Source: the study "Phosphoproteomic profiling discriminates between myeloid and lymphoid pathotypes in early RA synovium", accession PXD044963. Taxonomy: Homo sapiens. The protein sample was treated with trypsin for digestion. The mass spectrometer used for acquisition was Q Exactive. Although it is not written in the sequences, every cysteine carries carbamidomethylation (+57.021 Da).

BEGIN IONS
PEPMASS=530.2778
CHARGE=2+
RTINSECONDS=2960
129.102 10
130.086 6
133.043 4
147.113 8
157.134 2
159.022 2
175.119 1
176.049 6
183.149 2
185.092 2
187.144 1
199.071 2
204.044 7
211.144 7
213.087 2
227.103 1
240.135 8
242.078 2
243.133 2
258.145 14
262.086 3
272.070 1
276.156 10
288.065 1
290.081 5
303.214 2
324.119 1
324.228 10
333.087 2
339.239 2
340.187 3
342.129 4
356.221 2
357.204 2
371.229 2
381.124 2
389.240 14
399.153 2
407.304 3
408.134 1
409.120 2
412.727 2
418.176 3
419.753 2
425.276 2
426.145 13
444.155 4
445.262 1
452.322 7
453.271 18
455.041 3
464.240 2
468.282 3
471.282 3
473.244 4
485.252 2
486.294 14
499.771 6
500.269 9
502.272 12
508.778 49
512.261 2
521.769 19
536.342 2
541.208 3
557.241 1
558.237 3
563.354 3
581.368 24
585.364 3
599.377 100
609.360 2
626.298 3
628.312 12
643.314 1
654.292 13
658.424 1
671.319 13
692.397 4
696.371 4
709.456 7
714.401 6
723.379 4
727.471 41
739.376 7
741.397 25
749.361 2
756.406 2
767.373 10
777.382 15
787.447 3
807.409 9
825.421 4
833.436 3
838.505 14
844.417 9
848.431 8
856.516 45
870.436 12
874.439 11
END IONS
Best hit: [+43.0058]-CELPKLEK
Reliability: 60%
Close rivals: [+43.0058]-CELKPLEK, 25%
The peaks leave doubt about the order of one residue pair.
Observed mass: 1058.541 Da
Explained peaks (first sequence): y1-H2O = 129.102, y1-NH3 = 130.086, imm(C(cam)) = 133.043, y1 = 147.113, a1 = 176.049, b1 = 204.044, y2-H2O = 258.145, y2 = 276.156, b2 = 333.087, internal-LPK = 339.239, internal-ELP = 340.187, y3-H2O = 371.229, y3 = 389.240, a3 = 418.176, y7-H2O(2+) = 419.753, internal-LPKL = 452.322, internal-ELPK = 468.282, parent-NH3(2+) = 521.769, b5-NH3 = 654.292, b5 = 671.319, y6-H2O = 709.456, y6 = 727.471, b6-NH3 = 767.373, y7-H2O = 838.505, y7 = 856.516